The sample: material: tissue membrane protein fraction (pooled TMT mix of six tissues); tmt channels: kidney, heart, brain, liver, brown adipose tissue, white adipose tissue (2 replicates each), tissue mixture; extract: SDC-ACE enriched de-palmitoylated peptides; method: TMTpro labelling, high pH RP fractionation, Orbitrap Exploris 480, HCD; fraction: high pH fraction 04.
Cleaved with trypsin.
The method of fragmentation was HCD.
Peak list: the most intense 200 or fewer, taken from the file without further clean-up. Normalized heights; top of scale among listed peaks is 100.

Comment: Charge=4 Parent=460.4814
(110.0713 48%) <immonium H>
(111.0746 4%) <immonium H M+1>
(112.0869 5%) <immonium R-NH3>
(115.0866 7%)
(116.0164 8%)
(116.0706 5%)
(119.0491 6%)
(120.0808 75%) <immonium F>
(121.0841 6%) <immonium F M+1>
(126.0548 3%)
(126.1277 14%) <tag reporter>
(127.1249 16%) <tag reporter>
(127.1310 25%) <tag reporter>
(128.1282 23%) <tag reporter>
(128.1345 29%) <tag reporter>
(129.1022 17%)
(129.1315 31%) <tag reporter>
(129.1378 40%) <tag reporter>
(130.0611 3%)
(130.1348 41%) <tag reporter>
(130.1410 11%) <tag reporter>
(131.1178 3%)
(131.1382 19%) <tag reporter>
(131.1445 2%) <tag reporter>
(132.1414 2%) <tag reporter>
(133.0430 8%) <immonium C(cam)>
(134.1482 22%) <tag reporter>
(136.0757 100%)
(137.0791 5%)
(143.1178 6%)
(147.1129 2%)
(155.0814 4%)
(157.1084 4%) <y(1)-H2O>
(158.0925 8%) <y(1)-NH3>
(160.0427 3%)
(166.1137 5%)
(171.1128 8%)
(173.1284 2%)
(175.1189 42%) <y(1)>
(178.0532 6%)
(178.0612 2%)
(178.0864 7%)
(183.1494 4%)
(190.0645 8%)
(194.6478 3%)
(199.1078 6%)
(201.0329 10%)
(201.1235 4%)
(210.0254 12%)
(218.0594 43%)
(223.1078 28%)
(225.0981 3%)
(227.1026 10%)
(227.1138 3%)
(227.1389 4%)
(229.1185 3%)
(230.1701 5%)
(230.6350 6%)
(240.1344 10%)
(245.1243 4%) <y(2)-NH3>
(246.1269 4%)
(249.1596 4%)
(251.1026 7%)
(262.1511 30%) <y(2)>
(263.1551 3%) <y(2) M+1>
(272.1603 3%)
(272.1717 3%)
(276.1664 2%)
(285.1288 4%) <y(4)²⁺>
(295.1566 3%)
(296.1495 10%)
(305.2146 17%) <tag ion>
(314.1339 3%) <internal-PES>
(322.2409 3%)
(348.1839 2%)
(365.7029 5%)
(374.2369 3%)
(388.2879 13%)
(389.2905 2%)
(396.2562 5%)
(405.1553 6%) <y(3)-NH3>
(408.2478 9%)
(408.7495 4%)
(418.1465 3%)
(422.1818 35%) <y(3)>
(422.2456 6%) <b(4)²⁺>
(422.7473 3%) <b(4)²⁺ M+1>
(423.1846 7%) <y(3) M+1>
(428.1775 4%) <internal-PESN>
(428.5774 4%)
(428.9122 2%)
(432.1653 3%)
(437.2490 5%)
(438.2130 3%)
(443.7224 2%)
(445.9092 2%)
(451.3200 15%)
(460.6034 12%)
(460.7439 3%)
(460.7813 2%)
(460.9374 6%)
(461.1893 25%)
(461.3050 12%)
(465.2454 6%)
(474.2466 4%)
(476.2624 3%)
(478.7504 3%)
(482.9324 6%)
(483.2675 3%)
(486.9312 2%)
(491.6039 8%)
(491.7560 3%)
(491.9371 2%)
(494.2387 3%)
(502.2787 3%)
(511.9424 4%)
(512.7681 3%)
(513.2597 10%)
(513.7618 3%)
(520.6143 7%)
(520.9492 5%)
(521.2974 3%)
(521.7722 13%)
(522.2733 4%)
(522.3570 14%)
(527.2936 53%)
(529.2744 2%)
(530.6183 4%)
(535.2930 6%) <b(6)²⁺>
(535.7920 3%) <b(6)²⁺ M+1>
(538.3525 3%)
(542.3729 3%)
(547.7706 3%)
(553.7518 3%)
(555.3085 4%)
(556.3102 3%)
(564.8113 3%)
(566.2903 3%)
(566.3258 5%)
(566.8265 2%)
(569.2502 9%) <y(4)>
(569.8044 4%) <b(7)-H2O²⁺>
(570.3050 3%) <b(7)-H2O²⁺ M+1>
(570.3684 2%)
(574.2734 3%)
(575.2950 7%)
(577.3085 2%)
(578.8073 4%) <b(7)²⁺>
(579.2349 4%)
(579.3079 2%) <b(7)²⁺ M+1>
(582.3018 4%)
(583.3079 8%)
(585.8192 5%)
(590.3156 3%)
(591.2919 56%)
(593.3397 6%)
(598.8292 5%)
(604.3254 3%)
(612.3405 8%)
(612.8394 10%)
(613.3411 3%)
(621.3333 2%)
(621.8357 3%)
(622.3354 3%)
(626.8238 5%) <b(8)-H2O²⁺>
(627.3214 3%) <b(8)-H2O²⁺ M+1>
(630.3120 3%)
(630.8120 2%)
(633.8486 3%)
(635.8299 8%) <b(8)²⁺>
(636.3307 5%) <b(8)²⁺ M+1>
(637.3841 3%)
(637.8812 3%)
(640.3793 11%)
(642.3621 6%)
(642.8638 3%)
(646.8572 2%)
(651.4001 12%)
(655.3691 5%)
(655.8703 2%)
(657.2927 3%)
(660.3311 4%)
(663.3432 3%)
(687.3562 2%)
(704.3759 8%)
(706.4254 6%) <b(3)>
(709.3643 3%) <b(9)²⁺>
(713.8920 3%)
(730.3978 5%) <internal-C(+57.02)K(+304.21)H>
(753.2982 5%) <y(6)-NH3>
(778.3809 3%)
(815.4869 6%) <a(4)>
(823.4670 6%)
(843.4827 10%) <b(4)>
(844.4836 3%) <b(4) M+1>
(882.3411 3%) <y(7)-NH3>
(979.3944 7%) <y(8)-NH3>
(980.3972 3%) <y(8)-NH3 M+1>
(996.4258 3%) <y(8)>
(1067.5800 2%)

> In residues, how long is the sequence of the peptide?
Its length is 12 residues.

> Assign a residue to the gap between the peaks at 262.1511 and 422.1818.
The residue matching the gap of 160.0307 is cysteine (C) with carbamidomethylation, residue mass 160.0306.

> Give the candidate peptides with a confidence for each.
IC(+57.02)K(+304.21)HPESNFC(+57.02)SR 99%